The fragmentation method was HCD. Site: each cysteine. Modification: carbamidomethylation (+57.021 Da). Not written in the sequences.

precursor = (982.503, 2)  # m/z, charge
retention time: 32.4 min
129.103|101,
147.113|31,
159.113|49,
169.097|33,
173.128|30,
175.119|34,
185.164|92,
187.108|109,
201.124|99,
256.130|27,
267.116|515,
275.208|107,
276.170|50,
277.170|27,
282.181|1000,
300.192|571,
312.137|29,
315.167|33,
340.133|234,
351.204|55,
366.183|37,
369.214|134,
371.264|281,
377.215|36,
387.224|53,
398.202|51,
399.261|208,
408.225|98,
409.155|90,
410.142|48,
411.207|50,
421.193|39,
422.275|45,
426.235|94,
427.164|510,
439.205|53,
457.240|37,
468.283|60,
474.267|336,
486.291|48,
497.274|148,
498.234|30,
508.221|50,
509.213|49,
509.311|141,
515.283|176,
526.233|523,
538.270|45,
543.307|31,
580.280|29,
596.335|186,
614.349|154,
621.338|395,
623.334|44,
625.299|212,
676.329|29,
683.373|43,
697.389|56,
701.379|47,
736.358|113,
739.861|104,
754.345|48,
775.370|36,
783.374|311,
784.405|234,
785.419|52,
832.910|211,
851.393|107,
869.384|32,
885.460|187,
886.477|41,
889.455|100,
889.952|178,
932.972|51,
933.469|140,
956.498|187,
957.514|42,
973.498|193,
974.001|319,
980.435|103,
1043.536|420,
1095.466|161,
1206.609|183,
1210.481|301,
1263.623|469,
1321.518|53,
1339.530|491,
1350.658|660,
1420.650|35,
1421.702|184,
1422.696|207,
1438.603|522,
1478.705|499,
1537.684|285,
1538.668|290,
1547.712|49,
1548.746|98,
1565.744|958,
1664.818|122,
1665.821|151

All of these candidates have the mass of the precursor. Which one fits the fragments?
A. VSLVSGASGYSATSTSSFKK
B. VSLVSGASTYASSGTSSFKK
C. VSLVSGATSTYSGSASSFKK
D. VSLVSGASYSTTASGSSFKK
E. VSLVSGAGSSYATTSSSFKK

Answer: A

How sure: 99%
Marked peaks: y1-H2O at 129.103; y1 at 147.113; a2 at 159.113; b2-H2O at 169.097; int. SL-CO at 173.128; b2 at 187.108; int. SL at 201.124; y2 at 275.208; int. FK at 276.170; b3-H2O at 282.181; b3 at 300.192; int. VSGA at 315.167; a4 at 371.264; int. SLVS at 387.224; b4 at 399.261; y3 at 422.275; b5-H2O at 468.283; b5 at 486.291; y4 at 509.311; b6 at 543.307; y5 at 596.335; b7 at 614.349; b8-H2O at 683.373; y6 at 697.389; b8 at 701.379; y15++ at 739.861; y16++ at 783.374; y17++ at 832.910; y8 at 885.460; y18++ at 889.455; y18++ 13C at 889.952; y19++ at 932.972; y9 at 956.498; p-H2O++ at 973.498; p-NH3++ at 974.001; y10 at 1043.536; y11 at 1206.609; y12 at 1263.623; y13 at 1350.658; y14 at 1421.702; y14 13C at 1422.696; y15 at 1478.705; y16-H2O at 1547.712; y16 at 1565.744; y17 at 1664.818; y17 13C at 1665.821